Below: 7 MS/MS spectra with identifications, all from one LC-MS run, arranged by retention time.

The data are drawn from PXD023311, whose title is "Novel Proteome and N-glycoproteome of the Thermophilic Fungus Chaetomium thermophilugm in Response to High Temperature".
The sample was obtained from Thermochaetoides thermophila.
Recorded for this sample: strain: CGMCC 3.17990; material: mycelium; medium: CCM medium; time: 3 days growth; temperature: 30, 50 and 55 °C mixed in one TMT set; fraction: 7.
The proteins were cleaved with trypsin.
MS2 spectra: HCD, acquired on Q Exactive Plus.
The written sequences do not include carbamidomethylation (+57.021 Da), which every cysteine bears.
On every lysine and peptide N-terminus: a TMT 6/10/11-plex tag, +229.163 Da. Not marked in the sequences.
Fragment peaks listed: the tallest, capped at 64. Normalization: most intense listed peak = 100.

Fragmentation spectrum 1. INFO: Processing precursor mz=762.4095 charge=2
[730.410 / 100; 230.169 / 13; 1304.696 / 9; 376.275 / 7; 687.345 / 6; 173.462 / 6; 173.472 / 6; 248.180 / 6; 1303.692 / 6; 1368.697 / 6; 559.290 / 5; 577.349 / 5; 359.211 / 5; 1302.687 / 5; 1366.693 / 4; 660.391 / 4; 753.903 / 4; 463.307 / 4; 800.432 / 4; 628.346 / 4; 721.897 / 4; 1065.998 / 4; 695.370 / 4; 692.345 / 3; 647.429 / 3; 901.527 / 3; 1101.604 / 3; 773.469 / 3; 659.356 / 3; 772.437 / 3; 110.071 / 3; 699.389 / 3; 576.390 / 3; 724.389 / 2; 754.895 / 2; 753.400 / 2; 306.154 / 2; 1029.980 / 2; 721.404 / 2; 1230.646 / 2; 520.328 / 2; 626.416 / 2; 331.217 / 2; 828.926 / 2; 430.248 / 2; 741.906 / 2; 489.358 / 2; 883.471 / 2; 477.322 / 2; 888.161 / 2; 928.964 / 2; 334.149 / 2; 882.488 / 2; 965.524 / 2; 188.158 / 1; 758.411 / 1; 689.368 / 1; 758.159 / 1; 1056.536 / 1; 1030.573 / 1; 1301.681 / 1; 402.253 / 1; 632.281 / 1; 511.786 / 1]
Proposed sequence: EAEQLM[+15.9949]GGSK - 99%
Precursor mass error: -1.5 ppm
Bond coverage: 9 of 9
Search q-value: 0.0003
Neutral mass: 1522.804 Da
Residues the ladder does not order: none
Peak identities:
| m/z | ion |
|---|---|
| 230.169 | cleaved tag |
| 331.217 | a1 |
| 359.211 | b1 |
| 376.275 | y1 |
| 402.253 | a2 |
| 430.248 | b2 |
| 463.307 | y2 |
| 520.328 | y3 |
| 559.290 | b3 |
| 577.349 | y4 |
| 659.356 | a4 |
| 687.345 | b4 |
| 724.389 | y5 |
| 730.410 | prec-CH4SO^2 |
| 753.400 | prec-H2O^2 |
| 772.437 | a5 |
| 773.469 | y6-CH4SO |
| 800.432 | b5 |
| 883.471 | b6-CH4SO |
| 901.527 | y7-CH4SO |
| 965.524 | y7 |
| 1030.573 | y8-CH4SO |
| 1101.604 | y9-CH4SO |

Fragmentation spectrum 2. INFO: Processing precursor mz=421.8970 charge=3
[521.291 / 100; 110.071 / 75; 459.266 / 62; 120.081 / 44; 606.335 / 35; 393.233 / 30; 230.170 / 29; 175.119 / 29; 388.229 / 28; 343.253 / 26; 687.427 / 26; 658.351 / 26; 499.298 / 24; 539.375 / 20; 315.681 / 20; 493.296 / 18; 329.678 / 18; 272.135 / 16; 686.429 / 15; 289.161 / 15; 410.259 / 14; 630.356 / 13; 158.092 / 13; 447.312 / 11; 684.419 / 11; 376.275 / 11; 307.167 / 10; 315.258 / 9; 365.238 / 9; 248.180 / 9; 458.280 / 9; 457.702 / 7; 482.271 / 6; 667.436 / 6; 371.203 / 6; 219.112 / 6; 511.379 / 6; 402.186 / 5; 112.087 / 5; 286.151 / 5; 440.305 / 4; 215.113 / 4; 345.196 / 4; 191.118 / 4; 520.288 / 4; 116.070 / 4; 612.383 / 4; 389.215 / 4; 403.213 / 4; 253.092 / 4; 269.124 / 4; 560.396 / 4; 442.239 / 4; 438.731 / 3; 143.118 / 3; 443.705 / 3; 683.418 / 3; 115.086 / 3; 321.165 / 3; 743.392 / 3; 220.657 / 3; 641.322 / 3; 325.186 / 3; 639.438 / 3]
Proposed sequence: YQHFAVGGR - 99%
Precursor mass error: -2.5 ppm
Bond coverage: 7 of 8
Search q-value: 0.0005
Neutral mass: 1262.669 Da
Residues the ladder does not order: none
Peak identities:
| m/z | ion |
|---|---|
| 110.071 | immonium H |
| 112.087 | immonium R-NH3 |
| 120.081 | immonium F |
| 158.092 | y1-NH3 |
| 175.119 | y1 |
| 191.118 | internal FA-CO |
| 215.113 | y2-NH3 |
| 219.112 | internal FA |
| 230.170 | cleaved tag |
| 272.135 | y3-NH3 |
| 289.161 | y3 |
| 321.165 | b3-NH3^2 |
| 329.678 | b3^2 |
| 365.238 | a1 |
| 371.203 | y4-NH3 |
| 388.229 | y4 |
| 393.233 | b1 |
| 403.213 | b4^2 |
| 438.731 | b5^2 |
| 442.239 | y5-NH3 |
| 459.266 | y5 |
| 493.296 | a2 |
| 521.291 | b2 |
| 606.335 | y6 |
| 630.356 | a3 |
| 641.322 | b3-NH3 |
| 658.351 | b3 |
| 743.392 | y7 |

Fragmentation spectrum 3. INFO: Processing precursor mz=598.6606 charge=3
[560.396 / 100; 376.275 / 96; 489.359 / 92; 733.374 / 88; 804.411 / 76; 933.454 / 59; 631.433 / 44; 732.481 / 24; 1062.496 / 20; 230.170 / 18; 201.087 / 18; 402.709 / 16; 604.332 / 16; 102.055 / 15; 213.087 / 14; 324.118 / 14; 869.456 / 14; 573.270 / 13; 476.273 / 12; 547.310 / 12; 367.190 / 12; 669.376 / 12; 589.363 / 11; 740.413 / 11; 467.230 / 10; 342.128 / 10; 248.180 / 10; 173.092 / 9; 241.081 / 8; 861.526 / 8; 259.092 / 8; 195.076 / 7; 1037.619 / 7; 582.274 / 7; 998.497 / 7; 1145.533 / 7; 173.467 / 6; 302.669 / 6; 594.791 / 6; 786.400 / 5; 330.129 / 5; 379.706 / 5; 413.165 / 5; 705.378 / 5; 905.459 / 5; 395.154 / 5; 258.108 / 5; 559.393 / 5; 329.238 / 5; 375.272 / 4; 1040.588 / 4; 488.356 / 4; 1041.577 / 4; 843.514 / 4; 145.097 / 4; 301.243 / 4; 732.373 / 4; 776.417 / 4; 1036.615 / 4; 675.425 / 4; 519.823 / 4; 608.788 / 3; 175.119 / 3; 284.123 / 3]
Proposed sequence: VM[+15.9949]AGEAEETAAIK - 99%
Precursor mass error: -2.6 ppm
Bond coverage: 12 of 12
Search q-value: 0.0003
Neutral mass: 1792.960 Da
Residues the ladder does not order: none
Peak identities:
| m/z | ion |
|---|---|
| 102.055 | immonium E |
| 145.097 | internal TA-CO |
| 173.092 | internal TA |
| 201.087 | internal EA |
| 230.170 | cleaved tag |
| 241.081 | internal EE-H2O |
| 258.108 | internal AGE |
| 259.092 | internal EE |
| 301.243 | a1 |
| 329.238 | b1 |
| 330.129 | internal EAE |
| 376.275 | y1 |
| 476.273 | b2 |
| 489.359 | y2 |
| 547.310 | b3 |
| 560.396 | y3 |
| 604.332 | b4 |
| 631.433 | y4 |
| 669.376 | b5-CH4SO |
| 705.378 | a5 |
| 732.481 | y5 |
| 733.374 | b5 |
| 740.413 | b6-CH4SO |
| 776.417 | a6 |
| 786.400 | b6-H2O |
| 804.411 | b6 |
| 843.514 | y6-H2O |
| 861.526 | y6 |
| 869.456 | b7-CH4SO |
| 905.459 | a7 |
| 933.454 | b7 |
| 998.497 | b8-CH4SO |
| 1062.496 | b8 |
| 1145.533 | b9-H2O |

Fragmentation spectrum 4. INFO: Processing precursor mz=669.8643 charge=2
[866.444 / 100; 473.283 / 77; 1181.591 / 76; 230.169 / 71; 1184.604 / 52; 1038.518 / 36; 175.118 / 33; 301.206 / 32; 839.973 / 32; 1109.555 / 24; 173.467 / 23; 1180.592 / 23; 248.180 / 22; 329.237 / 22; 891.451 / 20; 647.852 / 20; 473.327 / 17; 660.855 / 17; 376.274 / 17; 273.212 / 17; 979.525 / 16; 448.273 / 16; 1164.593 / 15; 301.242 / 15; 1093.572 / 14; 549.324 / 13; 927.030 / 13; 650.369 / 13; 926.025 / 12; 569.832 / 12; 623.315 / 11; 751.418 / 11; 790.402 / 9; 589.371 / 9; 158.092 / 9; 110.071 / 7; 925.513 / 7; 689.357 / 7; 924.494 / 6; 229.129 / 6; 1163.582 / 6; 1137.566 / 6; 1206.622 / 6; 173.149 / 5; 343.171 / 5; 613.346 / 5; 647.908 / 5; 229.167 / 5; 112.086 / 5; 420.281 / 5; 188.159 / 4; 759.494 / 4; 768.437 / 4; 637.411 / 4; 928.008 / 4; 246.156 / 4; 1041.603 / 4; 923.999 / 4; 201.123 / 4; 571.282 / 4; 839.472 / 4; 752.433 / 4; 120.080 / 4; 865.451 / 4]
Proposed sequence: AFTTTDLNAR - 99%
Precursor mass error: -0.1 ppm
Bond coverage: 9 of 9
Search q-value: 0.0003
Neutral mass: 1337.714 Da
Residues the ladder does not order: none
Peak identities:
| m/z | ion |
|---|---|
| 112.086 | immonium R-NH3 |
| 120.080 | immonium F |
| 158.092 | y1-NH3 |
| 175.118 | y1 |
| 229.129 | y2-NH3 |
| 230.169 | cleaved tag |
| 246.156 | y2 |
| 273.212 | a1 |
| 301.206 | b1 |
| 343.171 | y3-NH3 |
| 420.281 | a2 |
| 448.273 | b2 |
| 473.283 | y4 |
| 549.324 | b3 |
| 571.282 | y5-NH3 |
| 650.369 | b4 |
| 660.855 | prec-H2O^2 |
| 689.357 | y6 |
| 751.418 | b5 |
| 790.402 | y7 |
| 866.444 | b6 |
| 891.451 | y8 |
| 979.525 | b7 |
| 1038.518 | y9 |
| 1093.572 | b8 |

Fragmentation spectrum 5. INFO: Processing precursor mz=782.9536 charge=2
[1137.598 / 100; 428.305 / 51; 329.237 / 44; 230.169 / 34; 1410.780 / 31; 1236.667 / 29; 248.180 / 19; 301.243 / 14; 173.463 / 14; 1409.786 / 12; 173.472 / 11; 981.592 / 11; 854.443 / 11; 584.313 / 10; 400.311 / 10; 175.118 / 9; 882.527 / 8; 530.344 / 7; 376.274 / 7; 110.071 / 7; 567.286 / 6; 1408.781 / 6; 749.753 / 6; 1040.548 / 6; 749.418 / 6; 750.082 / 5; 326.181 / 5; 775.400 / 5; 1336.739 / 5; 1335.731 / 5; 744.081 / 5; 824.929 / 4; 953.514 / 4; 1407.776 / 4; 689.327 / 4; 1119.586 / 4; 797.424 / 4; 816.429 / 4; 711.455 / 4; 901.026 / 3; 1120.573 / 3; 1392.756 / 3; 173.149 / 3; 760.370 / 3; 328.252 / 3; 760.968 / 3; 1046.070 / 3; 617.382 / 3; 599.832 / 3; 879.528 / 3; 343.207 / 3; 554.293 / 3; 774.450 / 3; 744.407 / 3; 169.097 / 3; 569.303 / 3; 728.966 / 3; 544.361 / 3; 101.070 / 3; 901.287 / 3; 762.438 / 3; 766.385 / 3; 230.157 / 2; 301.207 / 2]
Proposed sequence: VVPSVGGGVPGSPAR - 99%
Precursor mass error: -0.6 ppm
Bond coverage: 10 of 14
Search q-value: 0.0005
Neutral mass: 1563.893 Da
Residues the ladder does not order: P10-S12, P13-A14
Peak identities:
| m/z | ion |
|---|---|
| 169.097 | internal PA |
| 175.118 | y1 |
| 230.169 | cleaved tag |
| 301.243 | a1 |
| 326.181 | y3-NH3 |
| 329.237 | b1 |
| 343.207 | y3 |
| 400.311 | a2 |
| 428.305 | b2 |
| 567.286 | y6-NH3 |
| 569.303 | y13^2 |
| 584.313 | y6 |
| 711.455 | b5 |
| 797.424 | y9 |
| 854.443 | y10 |
| 882.527 | b8 |
| 953.514 | y11 |
| 981.592 | b9 |
| 1040.548 | y12 |
| 1119.586 | y13-H2O |
| 1120.573 | y13-NH3 |
| 1137.598 | y13 |
| 1236.667 | y14 |

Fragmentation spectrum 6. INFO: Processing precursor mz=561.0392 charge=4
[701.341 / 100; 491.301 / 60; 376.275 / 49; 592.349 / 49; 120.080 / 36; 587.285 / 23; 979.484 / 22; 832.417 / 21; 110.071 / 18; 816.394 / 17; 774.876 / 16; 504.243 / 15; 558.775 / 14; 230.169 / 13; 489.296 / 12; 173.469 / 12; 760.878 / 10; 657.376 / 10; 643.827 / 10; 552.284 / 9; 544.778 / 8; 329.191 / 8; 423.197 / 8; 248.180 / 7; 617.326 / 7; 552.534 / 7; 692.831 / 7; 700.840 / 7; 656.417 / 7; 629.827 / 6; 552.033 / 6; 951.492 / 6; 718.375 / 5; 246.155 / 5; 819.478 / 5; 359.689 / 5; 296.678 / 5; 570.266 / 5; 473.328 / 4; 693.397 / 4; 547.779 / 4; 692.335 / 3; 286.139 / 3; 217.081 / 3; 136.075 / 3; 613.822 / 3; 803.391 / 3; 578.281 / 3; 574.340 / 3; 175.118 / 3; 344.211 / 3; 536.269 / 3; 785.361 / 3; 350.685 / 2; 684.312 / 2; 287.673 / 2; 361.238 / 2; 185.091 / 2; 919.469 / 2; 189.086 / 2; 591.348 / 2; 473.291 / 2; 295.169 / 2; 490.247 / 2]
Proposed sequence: NCLTNFHGLDFTTDK - 99%
Precursor mass error: -1.1 ppm
Bond coverage: 14 of 14
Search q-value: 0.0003
Neutral mass: 2240.128 Da
Residues the ladder does not order: none
Peak identities:
| m/z | ion |
|---|---|
| 110.071 | immonium H |
| 120.080 | immonium F |
| 189.086 | internal TD-CO |
| 217.081 | internal TD |
| 230.169 | cleaved tag |
| 246.155 | y2^2 |
| 286.139 | internal GLD |
| 287.673 | y3-H2O^2 |
| 296.678 | y3^2 |
| 344.211 | b1 |
| 376.275 | y1 |
| 423.197 | internal HGLD |
| 473.291 | y2-H2O |
| 491.301 | y2 |
| 504.243 | b2 |
| 558.775 | b7^2 |
| 574.340 | y3-H2O |
| 578.281 | b8-H2O^2 |
| 587.285 | b8^2 |
| 592.349 | y3 |
| 617.326 | b3 |
| 643.827 | b9^2 |
| 692.335 | b10-H2O^2 |
| 692.831 | b10-NH3^2 |
| 693.397 | y4 |
| 701.341 | b10^2 |
| 718.375 | b4 |
| 774.876 | b11^2 |
| 816.394 | b12-H2O^2 |
| 832.417 | b5 |
| 951.492 | a6 |
| 979.484 | b6 |

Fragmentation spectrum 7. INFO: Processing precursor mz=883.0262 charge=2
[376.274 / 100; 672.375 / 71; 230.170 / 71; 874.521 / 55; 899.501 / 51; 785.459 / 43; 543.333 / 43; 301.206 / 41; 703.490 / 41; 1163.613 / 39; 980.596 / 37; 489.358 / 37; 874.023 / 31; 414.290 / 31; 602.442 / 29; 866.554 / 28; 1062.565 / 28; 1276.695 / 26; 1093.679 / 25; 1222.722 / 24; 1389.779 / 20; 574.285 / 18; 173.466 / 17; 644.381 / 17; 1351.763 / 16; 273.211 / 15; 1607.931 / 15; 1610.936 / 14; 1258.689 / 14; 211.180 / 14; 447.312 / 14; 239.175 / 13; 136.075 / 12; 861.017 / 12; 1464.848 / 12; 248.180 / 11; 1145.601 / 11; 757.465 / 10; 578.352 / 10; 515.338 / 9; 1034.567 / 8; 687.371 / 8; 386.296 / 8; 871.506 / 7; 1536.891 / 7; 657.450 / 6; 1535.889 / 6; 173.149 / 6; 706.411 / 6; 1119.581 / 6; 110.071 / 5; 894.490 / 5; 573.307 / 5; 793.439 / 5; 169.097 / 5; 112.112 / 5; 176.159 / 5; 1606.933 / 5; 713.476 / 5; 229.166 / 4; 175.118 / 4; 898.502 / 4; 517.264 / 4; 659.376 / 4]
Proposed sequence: ALEELNYTLIK - 99%
Precursor mass error: -3.4 ppm
Bond coverage: 10 of 10
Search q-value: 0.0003
Neutral mass: 1764.038 Da
Residues the ladder does not order: none
Peak identities:
| m/z | ion |
|---|---|
| 136.075 | immonium Y |
| 230.170 | cleaved tag |
| 273.211 | a1 |
| 301.206 | b1 |
| 376.274 | y1 |
| 386.296 | a2 |
| 414.290 | b2 |
| 489.358 | y2 |
| 515.338 | a3 |
| 543.333 | b3 |
| 602.442 | y3 |
| 644.381 | a4 |
| 672.375 | b4 |
| 703.490 | y4 |
| 757.465 | a5 |
| 785.459 | b5 |
| 866.554 | y5 |
| 871.506 | a6 |
| 874.023 | prec-H2O^2 |
| 874.521 | prec-NH3^2 |
| 899.501 | b6 |
| 980.596 | y6 |
| 1034.567 | a7 |
| 1062.565 | b7 |
| 1093.679 | y7 |
| 1145.601 | b8-H2O |
| 1163.613 | b8 |
| 1222.722 | y8 |
| 1258.689 | b9-H2O |
| 1276.695 | b9 |
| 1351.763 | y9 |
| 1389.779 | b10 |
| 1464.848 | y10 |